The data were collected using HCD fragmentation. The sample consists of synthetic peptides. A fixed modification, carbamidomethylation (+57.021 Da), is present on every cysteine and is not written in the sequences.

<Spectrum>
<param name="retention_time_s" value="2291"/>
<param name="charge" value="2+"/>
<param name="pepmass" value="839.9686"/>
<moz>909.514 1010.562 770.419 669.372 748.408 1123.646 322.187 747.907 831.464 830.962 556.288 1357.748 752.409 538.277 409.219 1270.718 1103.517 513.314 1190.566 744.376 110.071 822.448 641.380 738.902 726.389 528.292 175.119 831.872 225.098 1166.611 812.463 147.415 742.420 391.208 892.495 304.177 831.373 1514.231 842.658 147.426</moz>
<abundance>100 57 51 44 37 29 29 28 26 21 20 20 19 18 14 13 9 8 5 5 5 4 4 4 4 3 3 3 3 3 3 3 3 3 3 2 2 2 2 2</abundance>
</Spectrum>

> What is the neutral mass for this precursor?
In daltons, 1677.923, from (m/z − 1.00728) × 2.

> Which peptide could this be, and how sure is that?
{"ALHSFITPPTTPQLR": "99%"}

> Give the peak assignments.
y1: 175.119
y4: 513.314
y7: 812.463
y8: 909.514
y9: 1010.562
y10: 1123.646
y11: 1270.718
y12: 1357.748
y13++: 747.907
b3: 322.187
b4: 409.219
b5: 556.288
b6: 669.372
b7: 770.419
b11: 1166.611
y8-NH3: 892.495
y13-H2O++: 738.902
b3-H2O: 304.177
b4-H2O: 391.208
b5-H2O: 538.277
b7-H2O: 752.409
a5: 528.292
a6: 641.380
a7: 742.420
precursor-H2O++: 830.962
int. HS: 225.098
H immonium: 110.071
y13++ isotope: 748.408
precursor-H2O++ isotope: 831.464

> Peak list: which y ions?
y1, y4, y7, y8, y9, y10, y11, y12 and y13.